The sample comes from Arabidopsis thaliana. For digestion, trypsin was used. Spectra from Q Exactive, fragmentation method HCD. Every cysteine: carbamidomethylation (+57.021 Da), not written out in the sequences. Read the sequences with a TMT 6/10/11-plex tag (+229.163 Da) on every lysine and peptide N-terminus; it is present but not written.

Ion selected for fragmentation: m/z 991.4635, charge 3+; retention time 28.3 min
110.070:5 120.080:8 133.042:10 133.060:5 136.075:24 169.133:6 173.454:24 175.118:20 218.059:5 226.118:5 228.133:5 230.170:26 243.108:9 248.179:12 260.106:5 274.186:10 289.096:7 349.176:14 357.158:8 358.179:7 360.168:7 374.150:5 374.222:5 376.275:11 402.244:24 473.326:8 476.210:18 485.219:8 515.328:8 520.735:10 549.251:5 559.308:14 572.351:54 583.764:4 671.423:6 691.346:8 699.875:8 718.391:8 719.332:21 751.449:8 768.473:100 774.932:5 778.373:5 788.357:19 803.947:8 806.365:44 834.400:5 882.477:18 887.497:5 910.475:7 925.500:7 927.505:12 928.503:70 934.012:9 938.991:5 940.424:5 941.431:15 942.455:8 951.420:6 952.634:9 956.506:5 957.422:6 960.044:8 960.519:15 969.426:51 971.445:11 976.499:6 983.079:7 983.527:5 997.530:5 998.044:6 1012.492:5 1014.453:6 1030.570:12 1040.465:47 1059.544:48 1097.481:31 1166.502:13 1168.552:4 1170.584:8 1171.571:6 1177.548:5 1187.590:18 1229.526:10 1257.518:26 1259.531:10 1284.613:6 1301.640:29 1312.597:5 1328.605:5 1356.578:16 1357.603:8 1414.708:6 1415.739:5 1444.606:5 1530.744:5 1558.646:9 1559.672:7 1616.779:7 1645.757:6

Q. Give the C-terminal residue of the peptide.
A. R (arginine).

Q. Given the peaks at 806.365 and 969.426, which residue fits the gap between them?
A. The distance between the peaks is 163.061, which fits the residue mass of tyrosine (Y), 163.063.

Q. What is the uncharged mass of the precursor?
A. Neutral mass: 2971.369 Da; formula: (m/z − 1.00728) × 3.

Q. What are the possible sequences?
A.
#1 GSGQCSYAGCVSDLNQMCPVGLQVR: confident, 99%

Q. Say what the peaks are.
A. 768.473: y7+, 928.503: y8+, 572.351: y5+, 969.426: b7+, 1059.544: y9+, 1040.465: b8+, 806.365: b6+, 1097.481: b9+, 1301.640: y11+, 230.170: cleaved tag, 1257.518: b10+, 402.244: y3+, 136.075: imm Y, 719.332: b5+, 175.118: y1+, 788.357: b6-H2O+, 1187.590: y10+, 1356.578: b11+, 941.431: a7+, 559.308: b4+, 1229.526: a10+, 274.186: y2+, 133.042: imm C(cam), 243.108: NQ internal, 1558.646: b13+, 357.158: CPV internal, 1170.584: y10-NH3+, 751.449: y7-NH3+, 515.328: y4+, 289.096: QC internal, 1616.779: y14+, 951.420: b7-H2O+, 1414.708: y12+, 671.423: y6+, 1284.613: y11-NH3+, 374.222: b2+, 778.373: a6+, 374.150: NQM internal, 228.133: LN internal, 260.106: CV internal, 218.059: GC internal

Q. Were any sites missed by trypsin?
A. Count: 0.

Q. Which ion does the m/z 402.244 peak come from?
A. m/z 402.244 corresponds to y3+, i.e. the last 3 residues (QVR), charge 1+.

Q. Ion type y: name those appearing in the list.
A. y1, y2, y3, y4, y5, y6, y7, y8, y9, y10, y11, y12 and y14.

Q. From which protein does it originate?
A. Thaumatin-like protein (At1g18250, P50699), residues 140 to 164 (other genes whose proteins hold it: 4).